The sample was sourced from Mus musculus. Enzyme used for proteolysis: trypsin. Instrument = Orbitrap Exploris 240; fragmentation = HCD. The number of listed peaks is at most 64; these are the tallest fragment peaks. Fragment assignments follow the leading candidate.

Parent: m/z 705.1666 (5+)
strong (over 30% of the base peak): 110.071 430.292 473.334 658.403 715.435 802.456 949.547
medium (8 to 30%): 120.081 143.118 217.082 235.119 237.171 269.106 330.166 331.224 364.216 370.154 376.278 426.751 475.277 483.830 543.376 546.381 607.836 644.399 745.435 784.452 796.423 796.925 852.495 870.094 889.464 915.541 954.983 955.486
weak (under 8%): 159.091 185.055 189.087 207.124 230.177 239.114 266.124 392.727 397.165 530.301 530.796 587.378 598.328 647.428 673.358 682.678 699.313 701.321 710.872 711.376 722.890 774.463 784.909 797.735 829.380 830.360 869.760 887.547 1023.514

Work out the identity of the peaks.
| m/z | ion |
|---|---|
| 376.278 | y1 |
| 473.334 | y2 |
| 237.171 | y2++ |
| 587.378 | y3 |
| 644.399 | y4 |
| 715.435 | y5 |
| 852.495 | y6 |
| 426.751 | y6++ |
| 949.547 | y7 |
| 475.277 | y7++ |
| 607.836 | y9++ |
| 673.358 | y10++ |
| 722.890 | y11++ |
| 796.423 | y12++ |
| 889.464 | y13++ |
| 954.983 | y14++ |
| 1023.514 | y15++ |
| 682.678 | y15+++ |
| 797.735 | y18+++ |
| 869.760 | y20+++ |
| 955.486 | y23+++ |
| 331.224 | b1 |
| 430.292 | b2 |
| 543.376 | b3 |
| 658.403 | b4 |
| 745.435 | b5 |
| 802.456 | b6 |
| 915.541 | b7 |
| 530.796 | y8-NH3++ |
| 784.452 | b6-H2O |
| 774.463 | a6 |
| 887.547 | a7 |
| 189.087 | int SE-CO |
| 207.124 | int PH-CO |
| 217.082 | int SE |
| 235.119 | int PH |
| 239.114 | int TH |
| 266.124 | int HQ |
| 269.106 | int HM |
| 330.166 | int ISE |
| 370.154 | int MTH |
| 397.165 | int MHQ |
| 110.071 | imm. H |
| 120.081 | imm. F |
| 159.091 | imm. W |
| 796.925 | y12++ isotope |
| 870.094 | y20+++ isotope |

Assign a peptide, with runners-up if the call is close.
[TMT6plex]-TVLDSGISELMTHMWFVMHQPHAGNPK[TMT6plex]
P(correct): 99%

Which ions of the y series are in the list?
y1, y2, y3, y4, y5, y6, y7, y9, y10, y11, y12, y13, y14, y15, y18, y20 and y23.

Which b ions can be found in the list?
b1, b2, b3, b4, b5, b6 and b7.

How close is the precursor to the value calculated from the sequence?
The calculated value is m/z 705.1637, and the resulting error is +4.0 ppm.

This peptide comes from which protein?
Alpha-crystallin A chain (Cryaa, P24622), residues 55 to 81.